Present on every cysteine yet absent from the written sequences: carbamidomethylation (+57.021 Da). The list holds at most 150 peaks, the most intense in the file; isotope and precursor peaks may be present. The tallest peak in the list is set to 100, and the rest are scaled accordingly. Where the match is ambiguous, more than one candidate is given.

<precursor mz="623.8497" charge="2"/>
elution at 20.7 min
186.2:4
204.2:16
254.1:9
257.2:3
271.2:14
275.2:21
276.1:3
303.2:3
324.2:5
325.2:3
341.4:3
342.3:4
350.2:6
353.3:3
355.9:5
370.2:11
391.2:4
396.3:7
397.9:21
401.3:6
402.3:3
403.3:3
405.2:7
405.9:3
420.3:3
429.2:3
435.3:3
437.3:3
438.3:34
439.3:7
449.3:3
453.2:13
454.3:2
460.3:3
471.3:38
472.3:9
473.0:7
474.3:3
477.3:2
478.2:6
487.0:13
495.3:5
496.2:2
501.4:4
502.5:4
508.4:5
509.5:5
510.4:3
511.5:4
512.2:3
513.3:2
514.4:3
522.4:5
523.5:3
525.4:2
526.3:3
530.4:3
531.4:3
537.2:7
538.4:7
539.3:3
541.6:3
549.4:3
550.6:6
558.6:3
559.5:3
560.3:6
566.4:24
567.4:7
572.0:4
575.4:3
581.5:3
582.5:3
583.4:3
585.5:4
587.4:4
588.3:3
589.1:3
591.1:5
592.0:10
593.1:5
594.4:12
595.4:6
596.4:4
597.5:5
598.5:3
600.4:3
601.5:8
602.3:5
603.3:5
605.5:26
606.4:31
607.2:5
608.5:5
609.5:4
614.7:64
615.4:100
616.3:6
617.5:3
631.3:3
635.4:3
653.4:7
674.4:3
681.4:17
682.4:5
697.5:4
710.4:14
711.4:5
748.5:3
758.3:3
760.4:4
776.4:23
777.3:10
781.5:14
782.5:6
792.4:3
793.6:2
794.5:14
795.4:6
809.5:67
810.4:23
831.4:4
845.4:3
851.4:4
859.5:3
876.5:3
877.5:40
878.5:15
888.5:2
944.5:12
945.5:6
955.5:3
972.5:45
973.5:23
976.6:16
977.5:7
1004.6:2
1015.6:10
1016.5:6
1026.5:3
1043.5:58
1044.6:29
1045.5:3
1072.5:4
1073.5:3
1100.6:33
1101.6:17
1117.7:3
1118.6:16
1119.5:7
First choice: NRVPVSGVYAGK, probability 99%
Modified residues: none
Monoisotopic mass: 1245.6830 Da
Explained intensity: 50%
Cleavages seen: 9 of 11
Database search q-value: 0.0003
Residues the ladder does not order: N1-R2, P4-V5
Annotated peaks:
204.2  y2
275.2  y3
438.3  y4
537.2  y5
594.4  y6
681.4  y7
877.5  y9
976.6  y10
271.2  b2
370.2  b3
566.4  b5
653.4  b6
710.4  b7
809.5  b8
972.5  b9
487.0  b9²⁺
1043.5  b10
1100.6  b11
186.2  y2-H2O
420.3  y4-H2O
859.5  y9-H2O
254.1  b2-NH3
353.3  b3-NH3
449.3  b4-H2O
549.4  b5-NH3
792.4  b8-NH3
955.5  b9-NH3
342.3  a3
538.4  a5
781.5  a8
1015.6  a10
614.7  precursor-H2O²⁺
567.4  b5 M+1
711.4  b7 M+1
810.4  b8 M+1
878.5  y9 M+1
973.5  b9 M+1
977.5  y10 M+1
1044.6  b10 M+1
1101.6  b11 M+1

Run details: Experimental condition: run type: standard; material: synthetic tryptic peptide pool. Tandem mass spectra were obtained on Orbitrap Fusion ETD by means of CID fragmentation. MS2 resolution: low (0.5 m/z tolerance). The peptides are synthetic standards.